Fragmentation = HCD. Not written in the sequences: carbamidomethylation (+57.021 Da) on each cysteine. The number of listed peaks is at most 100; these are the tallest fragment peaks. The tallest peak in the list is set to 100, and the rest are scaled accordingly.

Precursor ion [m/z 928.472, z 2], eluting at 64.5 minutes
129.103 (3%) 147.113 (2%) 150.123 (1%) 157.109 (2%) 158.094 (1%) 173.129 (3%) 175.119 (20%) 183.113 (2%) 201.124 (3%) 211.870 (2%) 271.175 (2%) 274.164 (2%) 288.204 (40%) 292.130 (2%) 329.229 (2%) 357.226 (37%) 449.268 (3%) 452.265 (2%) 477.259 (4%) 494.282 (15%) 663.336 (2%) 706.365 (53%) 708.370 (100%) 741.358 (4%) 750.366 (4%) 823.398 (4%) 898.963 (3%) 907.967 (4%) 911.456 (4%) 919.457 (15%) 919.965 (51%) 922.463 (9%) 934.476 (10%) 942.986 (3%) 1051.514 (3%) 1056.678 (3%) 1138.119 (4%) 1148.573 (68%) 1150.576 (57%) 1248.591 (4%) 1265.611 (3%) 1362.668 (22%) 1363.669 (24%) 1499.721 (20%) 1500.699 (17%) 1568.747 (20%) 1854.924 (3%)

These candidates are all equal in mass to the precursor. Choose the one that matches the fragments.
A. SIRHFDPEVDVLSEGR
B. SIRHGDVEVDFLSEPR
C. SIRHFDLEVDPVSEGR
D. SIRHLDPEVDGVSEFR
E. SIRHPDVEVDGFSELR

Choice E, SIRHPDVEVDGFSELR. Matches (b and y ions) = 7 for A, 7 for B, 7 for C, 7 for D and 18 for E.

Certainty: almost certain, 99%
Fragment matches: 157.11 [y_1-H2O] | 158.09 [y_1-NH3] | 173.13 [a_2] | 175.12 [y_1] | 183.11 [b_2-H2O] | 201.12 [b_2] | 271.18 [y_2-NH3] | 288.20 [y_2] | 292.13 [internal GFS] | 329.23 [a_3] | 357.23 [b_3] | 477.26 [b_4-NH3] | 494.28 [b_4] | 706.37 [b_6] | 708.37 [y_6] | 741.36 [y_13-H2O++] | 750.37 [y_13++] | 823.40 [y_7] | 919.46 [prec-H2O++] | 919.97 [prec-NH3++] | 922.46 [y_8] | 934.48 [b_8] | 1051.51 [y_9] | 1148.57 [b_10] | 1150.58 [y_10] | 1248.59 [y_11-NH3] | 1265.61 [y_11] | 1362.67 [y_12] | 1363.67 [y_12 isotope] | 1499.72 [y_13] | 1568.75 [b_14]